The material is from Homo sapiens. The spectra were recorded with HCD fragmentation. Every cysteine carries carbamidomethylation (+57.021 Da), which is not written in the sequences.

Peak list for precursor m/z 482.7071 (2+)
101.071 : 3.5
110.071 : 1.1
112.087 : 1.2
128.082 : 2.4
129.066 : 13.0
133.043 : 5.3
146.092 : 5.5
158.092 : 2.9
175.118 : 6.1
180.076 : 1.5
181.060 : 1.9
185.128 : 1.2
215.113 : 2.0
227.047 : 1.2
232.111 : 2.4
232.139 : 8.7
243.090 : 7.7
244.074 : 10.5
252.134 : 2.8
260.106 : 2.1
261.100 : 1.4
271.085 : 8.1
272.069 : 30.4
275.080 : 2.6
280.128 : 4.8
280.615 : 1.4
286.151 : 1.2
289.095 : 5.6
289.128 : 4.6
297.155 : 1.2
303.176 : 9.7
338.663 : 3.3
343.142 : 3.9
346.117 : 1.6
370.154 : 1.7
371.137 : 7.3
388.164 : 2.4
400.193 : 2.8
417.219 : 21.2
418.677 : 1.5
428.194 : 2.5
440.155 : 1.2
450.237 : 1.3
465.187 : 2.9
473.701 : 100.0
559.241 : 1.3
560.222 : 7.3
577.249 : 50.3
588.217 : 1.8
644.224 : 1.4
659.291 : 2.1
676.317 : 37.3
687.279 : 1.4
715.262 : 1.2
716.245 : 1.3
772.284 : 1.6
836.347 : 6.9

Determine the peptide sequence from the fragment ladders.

Precursor (2+) at m/z 482.7071: neutral mass 963.400 Da.

y series, C-terminal end first, starting from the mass of water plus a proton (19.018):
y1 175.118: +156.100 = R
y2 232.139: +57.021 = G
y3 303.176: +71.037 = A
y4 417.219: +114.043 = N
y5 577.249: +160.030 = C(+57.02)
y6 676.317: +99.068 = V
y7 836.347: +160.030 = C(+57.02)
Interval from the last y ion to the full peptide (MH+): 128.06 = Q

The b series goes from the N-terminus, and its starting value is a proton (1.007):
b2 289.095: +288.088 = a gap consistent with C(+57.02) + Q
b3 388.164: +99.069 = V

So the match is QCVCNAGR, and its mass works out to 963.401 Da.

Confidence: 0.99
Assignments:
ion	m/z
precursor-H2O²⁺	473.701
y5	577.249
y6	676.317
b2-NH3	272.069
y4	417.219
internal-AG	129.066
y3	303.176
y2	232.139
b2-H2O	271.085
y5-NH3	560.222
b3-NH3	371.137
y7	836.347
y1	175.118
b2	289.095
immonium C(cam)	133.043
y5²⁺	289.128
a1	101.071
y6²⁺	338.663
y1-NH3	158.092
y4-NH3	400.193
internal-CN	275.080
b3	388.164
internal-CV-CO	232.111
y6-NH3	659.291
internal-CV	260.106
y2-NH3	215.113
b3-H2O	370.154
b7-H2O	772.284
internal-CNA	346.117
y7²⁺	418.677
y5-NH3²⁺	280.615
b5-H2O	644.224
a2	261.100
b6-NH3	716.245
y3-NH3	286.151
immonium R-NH3	112.087
b6-H2O	715.262